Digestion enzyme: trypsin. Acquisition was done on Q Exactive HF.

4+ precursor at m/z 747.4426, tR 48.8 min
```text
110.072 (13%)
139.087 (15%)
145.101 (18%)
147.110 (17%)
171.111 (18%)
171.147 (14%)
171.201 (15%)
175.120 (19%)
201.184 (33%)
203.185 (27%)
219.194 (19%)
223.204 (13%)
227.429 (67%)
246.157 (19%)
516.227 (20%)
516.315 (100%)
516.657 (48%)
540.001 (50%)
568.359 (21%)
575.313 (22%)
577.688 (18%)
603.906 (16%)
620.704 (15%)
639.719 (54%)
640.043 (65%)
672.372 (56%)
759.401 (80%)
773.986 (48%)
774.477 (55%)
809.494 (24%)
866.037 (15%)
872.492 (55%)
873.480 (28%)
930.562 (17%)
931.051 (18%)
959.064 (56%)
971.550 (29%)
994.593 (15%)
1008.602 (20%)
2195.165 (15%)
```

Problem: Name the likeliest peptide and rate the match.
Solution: (itraq8)-RLLSK(itraq8)PQDALEGVVLSPSLEAR - firm

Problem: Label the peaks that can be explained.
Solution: [(516.315, "b8(3+)"), (759.401, "y7"), (672.372, "y6"), (959.064, "b12(2+)"), (872.492, "y8"), (639.719, "b12(3+)"), (540.001, "b9(3+)"), (773.986, "b8(2+)"), (971.550, "y9"), (809.494, "b9(2+)"), (575.313, "y5"), (1008.602, "b13(2+)"), (175.120, "y1"), (246.157, "y2"), (577.688, "b10(3+)"), (930.562, "b11(2+)"), (603.906, "b5(2+)"), (866.037, "b10(2+)"), (620.704, "b11(3+)")]

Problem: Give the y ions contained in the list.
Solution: y1, y2, y5, y6, y7, y8 and y9.

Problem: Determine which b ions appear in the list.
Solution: b5, b8, b9, b10, b11, b12 and b13.

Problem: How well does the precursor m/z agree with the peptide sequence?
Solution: Calculation gives m/z 747.4432, hence an error of -0.8 ppm.

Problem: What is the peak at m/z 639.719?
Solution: Assignment for m/z 639.719: b12(3+), i.e. the first 12 residues (RLLSKPQDALEG), charge 3+.